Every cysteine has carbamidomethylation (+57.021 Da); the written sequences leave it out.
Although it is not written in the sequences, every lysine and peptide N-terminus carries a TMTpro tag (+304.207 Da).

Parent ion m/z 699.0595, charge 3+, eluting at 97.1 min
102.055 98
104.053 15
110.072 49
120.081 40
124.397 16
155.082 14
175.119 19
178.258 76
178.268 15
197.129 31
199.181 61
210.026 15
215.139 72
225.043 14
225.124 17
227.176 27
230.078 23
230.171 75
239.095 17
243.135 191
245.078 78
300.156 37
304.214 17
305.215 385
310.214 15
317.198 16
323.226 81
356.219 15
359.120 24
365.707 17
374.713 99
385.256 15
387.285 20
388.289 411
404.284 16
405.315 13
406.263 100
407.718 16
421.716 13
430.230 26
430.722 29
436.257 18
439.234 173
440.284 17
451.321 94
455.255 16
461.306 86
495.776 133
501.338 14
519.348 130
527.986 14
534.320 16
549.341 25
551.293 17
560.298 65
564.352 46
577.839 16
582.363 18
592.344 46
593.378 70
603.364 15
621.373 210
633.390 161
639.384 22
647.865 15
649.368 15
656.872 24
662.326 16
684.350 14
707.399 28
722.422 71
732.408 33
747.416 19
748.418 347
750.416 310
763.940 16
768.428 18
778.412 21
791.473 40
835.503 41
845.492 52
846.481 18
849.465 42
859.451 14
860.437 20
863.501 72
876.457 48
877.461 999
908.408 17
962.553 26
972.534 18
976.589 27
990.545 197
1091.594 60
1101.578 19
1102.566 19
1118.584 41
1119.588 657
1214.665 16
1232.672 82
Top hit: TLNDELEIIE[Dehydrated]GMK 0.35
Observed mass: 2094.157 Da
Identified fragments: 877.461 -> b(5), 1119.588 -> b(7), 305.215 -> intact tag, 748.418 -> b(4), 750.416 -> y(4), 621.373 -> y(3)-H2O, 990.545 -> b(6), 243.135 -> int(EL), 633.390 -> b(3), 519.348 -> b(2), 406.263 -> b(1), 102.055 -> E immonium, 451.321 -> y(1), 1232.672 -> b(8), 245.078 -> int(DE), 863.501 -> y(5), 215.139 -> int(EL-CO), 199.181 -> int(II-CO), 1091.594 -> a(7), 845.492 -> y(5)-H2O, 564.352 -> y(2)-H2O, 849.465 -> a(5), 732.408 -> y(4)-H2O, 197.129 -> int(IE[Dehydrated]-CO), 976.589 -> y(6), 227.176 -> int(II), 962.553 -> a(6), 359.120 -> int(NDE), 230.078 -> int(ND), 639.384 -> y(3), 860.437 -> b(5)-NH3, 1101.578 -> b(7)-H2O, 1102.566 -> b(7)-NH3, 846.481 -> y(5)-NH3, 972.534 -> b(6)-H2O, 582.363 -> y(2), 225.124 -> int(IE[Dehydrated]), 1214.665 -> b(8)-H2O, 104.053 -> M immonium, 356.219 -> int(LEI), 501.338 -> b(2)-H2O, 859.451 -> b(5)-H2O

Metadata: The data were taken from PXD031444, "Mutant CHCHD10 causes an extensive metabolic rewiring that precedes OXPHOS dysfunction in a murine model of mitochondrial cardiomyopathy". This sample is of Mus musculus origin. Experimental condition: material: heart. The protein sample was treated with trypsin for digestion. Spectra were acquired by HCD fragmentation; the instrument was Orbitrap Fusion Lumos.